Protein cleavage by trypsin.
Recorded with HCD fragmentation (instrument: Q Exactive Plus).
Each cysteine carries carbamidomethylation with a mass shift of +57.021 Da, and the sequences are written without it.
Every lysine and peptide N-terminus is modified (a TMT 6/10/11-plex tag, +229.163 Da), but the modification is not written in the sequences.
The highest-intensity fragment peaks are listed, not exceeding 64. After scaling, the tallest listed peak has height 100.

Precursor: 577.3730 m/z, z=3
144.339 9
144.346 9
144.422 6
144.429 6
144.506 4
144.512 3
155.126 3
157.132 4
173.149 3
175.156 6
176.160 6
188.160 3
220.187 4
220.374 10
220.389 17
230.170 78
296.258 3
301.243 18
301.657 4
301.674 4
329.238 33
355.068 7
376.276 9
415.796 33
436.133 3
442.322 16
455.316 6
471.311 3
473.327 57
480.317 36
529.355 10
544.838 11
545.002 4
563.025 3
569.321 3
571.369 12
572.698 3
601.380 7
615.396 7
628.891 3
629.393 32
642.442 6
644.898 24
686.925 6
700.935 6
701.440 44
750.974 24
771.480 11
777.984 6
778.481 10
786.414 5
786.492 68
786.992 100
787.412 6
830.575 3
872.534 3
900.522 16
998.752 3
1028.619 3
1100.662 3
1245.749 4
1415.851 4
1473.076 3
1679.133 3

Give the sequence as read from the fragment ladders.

The neutral mass is 1729.097 Da for the 3+ precursor at m/z 577.3730.

The b series goes from the N-terminus, and its starting value is a proton (1.007):
b1 329.238: +328.231 = V with the terminal +229.16
b2 442.322: +113.084 = L/I
b3 529.355: +87.033 = S
b4 642.442: +113.087 = L/I
b5 771.480: +129.038 = E
b6 900.522: +129.042 = E
Mass difference, last b ion to MH+ minus H2O: 811.57 = a gap, left open

So far the sequence reads VLSLEE(811.57 Da), with masses in place of the unread parts. L stands for leucine or isoleucine, which have the same mass.

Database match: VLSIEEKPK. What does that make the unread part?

811.57 = K[+229.1629]PK[+229.1629] (calculated 811.569)
Whole peptide: calculated 1729.096 Da, measured 1729.097.

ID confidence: 99%
Fragment annotation: 230.170 -> intact tag, 301.243 -> a1, 329.238 -> b1, 376.276 -> y1, 415.796 -> y3(2+), 442.322 -> b2, 455.316 -> y2-H2O, 471.311 -> y4-H2O(2+), 473.327 -> y2, 480.317 -> y4(2+), 529.355 -> b3, 544.838 -> y5(2+), 571.369 -> prec-H2O(3+), 601.380 -> y6(2+), 629.393 -> b7(2+), 642.442 -> b4, 644.898 -> y7(2+), 701.440 -> y8(2+), 771.480 -> b5, 872.534 -> a6, 900.522 -> b6